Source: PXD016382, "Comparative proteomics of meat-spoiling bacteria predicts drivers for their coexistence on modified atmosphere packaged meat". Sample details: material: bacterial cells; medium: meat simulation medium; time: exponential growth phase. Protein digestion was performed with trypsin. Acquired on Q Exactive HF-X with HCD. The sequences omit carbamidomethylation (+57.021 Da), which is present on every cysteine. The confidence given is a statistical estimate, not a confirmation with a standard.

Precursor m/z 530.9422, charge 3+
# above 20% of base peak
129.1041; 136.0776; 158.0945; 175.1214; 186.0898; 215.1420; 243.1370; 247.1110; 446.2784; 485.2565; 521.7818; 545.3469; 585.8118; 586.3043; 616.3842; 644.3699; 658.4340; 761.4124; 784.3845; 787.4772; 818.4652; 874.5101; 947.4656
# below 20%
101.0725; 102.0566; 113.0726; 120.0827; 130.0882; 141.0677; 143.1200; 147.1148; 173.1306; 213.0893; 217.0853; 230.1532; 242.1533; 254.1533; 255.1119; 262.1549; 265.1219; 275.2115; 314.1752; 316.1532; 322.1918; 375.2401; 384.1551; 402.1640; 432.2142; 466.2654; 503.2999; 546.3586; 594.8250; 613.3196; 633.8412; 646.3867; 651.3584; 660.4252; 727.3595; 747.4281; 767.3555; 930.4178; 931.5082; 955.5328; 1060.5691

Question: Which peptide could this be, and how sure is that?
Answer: TKSDIVYGNQYFR (0.99)

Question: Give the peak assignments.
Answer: 101.0725 = Q immonium | 120.0827 = F immonium | 136.0776 = Y immonium | 158.0945 = y1-NH3 | 175.1214 = y1 | 230.1532 = b2 | 314.1752 = b6-NH3++ | 316.1532 = internal SDI | 322.1918 = y2 | 432.2142 = b4 | 485.2565 = y3 | 613.3196 = y4 | 644.3699 = b6 | 727.3595 = y5 | 767.3555 = y6-NH3 | 784.3845 = y6 | 930.4178 = y7-NH3
Probably mixed in: NASEIVALSR (2+, m/z 530.30): 186.0898 = b2 | 262.1549 = y2 | 375.2401 = y3 | 446.2784 = y4 | 545.3469 = y5 | 658.4340 = y6 | 787.4772 = y7 | 874.5101 = y8